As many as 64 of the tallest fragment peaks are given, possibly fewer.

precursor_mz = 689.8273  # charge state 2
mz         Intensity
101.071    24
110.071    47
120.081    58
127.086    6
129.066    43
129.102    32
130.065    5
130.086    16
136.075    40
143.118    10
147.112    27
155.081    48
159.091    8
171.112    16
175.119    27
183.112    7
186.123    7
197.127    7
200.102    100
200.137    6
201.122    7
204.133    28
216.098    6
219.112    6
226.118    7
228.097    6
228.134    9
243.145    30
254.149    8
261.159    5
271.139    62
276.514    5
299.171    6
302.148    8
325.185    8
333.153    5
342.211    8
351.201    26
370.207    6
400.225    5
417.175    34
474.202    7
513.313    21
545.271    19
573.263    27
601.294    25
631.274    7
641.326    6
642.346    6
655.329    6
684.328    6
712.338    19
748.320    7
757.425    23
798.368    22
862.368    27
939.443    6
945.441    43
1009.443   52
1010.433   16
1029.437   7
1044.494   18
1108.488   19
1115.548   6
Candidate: GAAAVFNM(ox)SYFGK
Reliability: very strong
Modified residues: oxidation on M8; Precursor mass error: +1.0 ppm; Bonds covered: 9 of 12; Organism: Mus musculus
Fragment annotation: 147.112 [y1] | 204.133 [y2] | 351.201 [y3] | 601.294 [y5] | 862.368 [y7] | 1009.443 [y8] | 129.066 [b2] | 200.102 [b3] | 271.139 [b4] | 370.207 [b5] | 129.102 [y1-H2O] | 130.086 [y1-NH3] | 186.123 [y2-H2O] | 684.328 [y6-CH4SO] | 945.441 [y8-CH4SO] | 1115.548 [y10-CH4SO] | 1010.433 [b10-H2O] | 101.071 [a2] | 243.145 [a4] | 342.211 [a5] | 143.118 [int. AV-CO] | 171.112 [int. AV] | 120.081 [immonium F] | 136.075 [immonium Y]

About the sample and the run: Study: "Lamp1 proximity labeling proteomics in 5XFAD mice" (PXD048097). Sample species: Mus musculus. Cleaved with trypsin. Acquisition: HCD on Q Exactive.